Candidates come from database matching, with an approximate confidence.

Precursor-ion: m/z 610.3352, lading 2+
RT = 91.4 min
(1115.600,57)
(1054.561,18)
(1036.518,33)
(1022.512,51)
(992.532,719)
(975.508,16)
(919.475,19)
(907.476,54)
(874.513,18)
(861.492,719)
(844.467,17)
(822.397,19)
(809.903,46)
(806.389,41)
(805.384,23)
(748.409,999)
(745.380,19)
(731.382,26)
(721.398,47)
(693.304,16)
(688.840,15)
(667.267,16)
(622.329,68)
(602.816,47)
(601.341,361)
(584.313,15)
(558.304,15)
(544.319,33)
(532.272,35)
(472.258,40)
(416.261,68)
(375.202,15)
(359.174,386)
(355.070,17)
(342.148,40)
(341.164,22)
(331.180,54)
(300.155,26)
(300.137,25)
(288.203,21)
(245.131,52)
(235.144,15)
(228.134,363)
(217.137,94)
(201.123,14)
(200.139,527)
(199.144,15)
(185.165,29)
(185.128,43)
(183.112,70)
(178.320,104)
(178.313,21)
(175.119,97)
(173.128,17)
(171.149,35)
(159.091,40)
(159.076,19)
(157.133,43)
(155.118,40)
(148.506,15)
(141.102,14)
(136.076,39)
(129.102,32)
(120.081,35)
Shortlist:
1. NLMIFGQGAIR [confident]
Modified residues: none
Elemental formula: C54H90N16O14S
Monoisotopic mass: 1218.6543 Da
Precursor error: +1.3 ppm
Backbone bonds with an ion: 8 of 10
Precursor neutral mass: 1218.656 Da
Peak identities: 120.081: immonium F, 157.133: AI-CO internal, 175.119: y1, 185.128: AI internal, 200.139: a2, 217.137: LM-CO internal, 228.134: b2, 245.131: LM internal, 288.203: y2, 331.180: a3, 341.164: b3-H2O, 342.148: b3-NH3, 359.174: b3, 416.261: y4, 472.258: b4, 544.319: y5, 584.313: y6-NH3, 601.341: y6, 731.382: y7-NH3, 748.409: y7, 844.467: y8-NH3, 861.492: y8, 975.508: y9-NH3, 992.532: y9

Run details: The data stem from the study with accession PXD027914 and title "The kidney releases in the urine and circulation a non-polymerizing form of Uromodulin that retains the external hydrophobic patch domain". The sample: organism: Homo sapiens; method: Orbitrap Fusion Lumos, trypsin digest, EThcD. Digestion of the proteins employed trypsin. Acquired with HCD fragmentation.